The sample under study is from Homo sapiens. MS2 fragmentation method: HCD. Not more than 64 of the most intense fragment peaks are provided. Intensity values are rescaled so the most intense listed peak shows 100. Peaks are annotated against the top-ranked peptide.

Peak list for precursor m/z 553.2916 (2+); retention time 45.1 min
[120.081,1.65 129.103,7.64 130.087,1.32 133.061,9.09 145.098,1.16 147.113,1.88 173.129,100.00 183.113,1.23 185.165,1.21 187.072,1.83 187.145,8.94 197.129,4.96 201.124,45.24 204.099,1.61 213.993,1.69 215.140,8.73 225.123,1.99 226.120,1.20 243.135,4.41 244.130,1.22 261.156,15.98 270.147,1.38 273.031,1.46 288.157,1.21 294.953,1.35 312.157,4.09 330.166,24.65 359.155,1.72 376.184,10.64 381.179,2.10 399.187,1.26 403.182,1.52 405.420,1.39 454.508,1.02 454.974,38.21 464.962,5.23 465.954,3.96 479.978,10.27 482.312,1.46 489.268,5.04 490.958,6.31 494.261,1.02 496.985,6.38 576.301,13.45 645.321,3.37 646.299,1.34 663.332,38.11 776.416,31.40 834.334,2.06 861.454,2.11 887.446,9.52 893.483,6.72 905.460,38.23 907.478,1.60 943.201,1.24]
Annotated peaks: 147.113 = y1, 261.156 = y2, 376.184 = y3, 489.268 = y4, 576.301 = y5, 663.332 = y6, 776.416 = y7, 905.460 = y8, 201.124 = b2, 330.166 = b3, 129.103 = y1-H2O, 130.087 = y1-NH3, 244.130 = y2-NH3, 359.155 = y3-NH3, 645.321 = y6-H2O, 887.446 = y8-H2O, 183.113 = b2-H2O, 312.157 = b3-H2O, 173.129 = a2, 215.140 = LE-CO internal, 225.123 = LE-H2O internal, 243.135 = LE internal, 270.147 = LSS-H2O internal, 288.157 = LSS internal, 403.182 = SSLD internal
Putative peptide: SLELSSLDNK (99%)
Monoisotopic mass: 1104.5663 Da
Error: +2.1 ppm
Source protein: AT-rich interactive domain-containing protein 4A (ARID4A, P29374)
Position in protein: 827-836
Organism: Homo sapiens
Precursor neutral mass: 1104.569 Da
Residues whose order the peaks leave open: S1-L2